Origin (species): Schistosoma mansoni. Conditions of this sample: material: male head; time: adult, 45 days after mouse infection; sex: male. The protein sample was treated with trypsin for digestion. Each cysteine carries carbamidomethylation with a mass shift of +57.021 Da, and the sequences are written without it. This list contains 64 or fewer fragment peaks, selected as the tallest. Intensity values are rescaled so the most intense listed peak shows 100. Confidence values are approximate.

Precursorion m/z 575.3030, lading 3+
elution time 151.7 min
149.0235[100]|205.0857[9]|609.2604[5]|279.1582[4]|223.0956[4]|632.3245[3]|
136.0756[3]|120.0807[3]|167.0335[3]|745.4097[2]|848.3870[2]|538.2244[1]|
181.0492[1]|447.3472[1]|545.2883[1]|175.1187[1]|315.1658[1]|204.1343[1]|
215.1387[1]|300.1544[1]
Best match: HEAAEALGSILGELEGK (high, 90%)
Theoretical neutral mass: 1722.8788 Da; From protein: Deoxyhypusine hydroxylase (dohh, G4VSX8); Measured neutral mass: 1722.887 Da; Order not shown by the fragments: H1-E5, L7-I10, G12-E15, G16-K17
Peak assignments: y2 204.1343, y3-H2O 315.1658, b5 538.2244, b6 609.2604, y6 632.3245, y7 745.4097, b9-H2O 848.3870